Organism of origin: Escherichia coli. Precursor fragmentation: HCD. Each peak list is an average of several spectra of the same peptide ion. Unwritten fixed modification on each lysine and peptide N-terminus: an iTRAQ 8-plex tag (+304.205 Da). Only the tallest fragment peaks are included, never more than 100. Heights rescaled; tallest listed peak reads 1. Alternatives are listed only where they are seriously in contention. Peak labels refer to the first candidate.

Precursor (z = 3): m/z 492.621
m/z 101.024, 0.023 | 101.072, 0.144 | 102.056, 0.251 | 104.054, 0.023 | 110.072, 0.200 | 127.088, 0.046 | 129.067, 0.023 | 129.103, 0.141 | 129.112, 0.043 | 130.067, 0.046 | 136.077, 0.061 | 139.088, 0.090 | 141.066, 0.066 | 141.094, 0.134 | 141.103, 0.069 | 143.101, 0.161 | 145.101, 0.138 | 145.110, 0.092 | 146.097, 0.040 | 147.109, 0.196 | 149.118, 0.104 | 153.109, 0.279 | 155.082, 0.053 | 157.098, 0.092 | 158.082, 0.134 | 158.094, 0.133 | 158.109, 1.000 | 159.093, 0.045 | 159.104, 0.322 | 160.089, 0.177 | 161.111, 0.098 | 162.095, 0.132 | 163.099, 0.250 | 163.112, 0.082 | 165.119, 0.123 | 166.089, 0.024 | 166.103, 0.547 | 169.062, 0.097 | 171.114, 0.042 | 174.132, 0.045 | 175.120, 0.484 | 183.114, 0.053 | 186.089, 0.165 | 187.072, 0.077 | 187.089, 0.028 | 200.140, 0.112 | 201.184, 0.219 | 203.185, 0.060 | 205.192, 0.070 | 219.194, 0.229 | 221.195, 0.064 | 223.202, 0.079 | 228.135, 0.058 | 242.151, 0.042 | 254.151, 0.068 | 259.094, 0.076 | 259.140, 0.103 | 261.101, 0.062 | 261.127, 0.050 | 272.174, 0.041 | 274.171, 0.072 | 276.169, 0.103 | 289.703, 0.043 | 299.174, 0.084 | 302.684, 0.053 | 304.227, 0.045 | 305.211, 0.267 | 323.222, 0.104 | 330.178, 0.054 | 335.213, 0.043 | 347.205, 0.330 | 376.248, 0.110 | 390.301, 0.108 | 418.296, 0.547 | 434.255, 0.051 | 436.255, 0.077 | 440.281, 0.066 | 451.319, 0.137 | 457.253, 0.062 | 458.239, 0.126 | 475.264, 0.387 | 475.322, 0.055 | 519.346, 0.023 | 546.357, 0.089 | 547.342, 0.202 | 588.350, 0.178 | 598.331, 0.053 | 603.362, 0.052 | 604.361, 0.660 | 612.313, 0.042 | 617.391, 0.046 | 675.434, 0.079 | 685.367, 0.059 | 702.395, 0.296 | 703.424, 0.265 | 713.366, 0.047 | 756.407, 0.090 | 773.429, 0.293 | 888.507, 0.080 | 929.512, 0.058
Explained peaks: {"175.120": "y_1", "276.169": "y_2", "347.205": "y_3", "475.264": "y_4", "588.350": "y_5", "702.395": "y_6", "773.429": "y_7", "929.512": "y_9", "418.296": "b_1", "547.342": "b_2", "604.361": "b_3", "703.424": "b_4", "888.507": "b_6", "158.094": "y_1-NH3", "259.140": "y_2-NH3", "330.178": "y_3-NH3", "457.253": "y_4-H2O", "458.239": "y_4-NH3", "685.367": "y_6-NH3", "756.407": "y_7-NH3", "390.301": "a_1", "519.346": "a_2", "675.434": "a_4", "228.135": "internal-GVA", "299.174": "internal-ANL", "101.072": "imm(Q)", "102.056": "imm(E)", "129.112": "imm(R)", "305.211": "intact tag"}
Ranked matches:
1. IEGVANLQATR [99%]
PTMs: only the fixed ones | Calculated mass: 1474.8410 Da | Matched intensity: 41% | Protein match: Putative N-acetylmannosamine-6-phosphate 2-epimerase (nanE, P0A761) | Residues: 52-62 | Order not shown by the fragments: none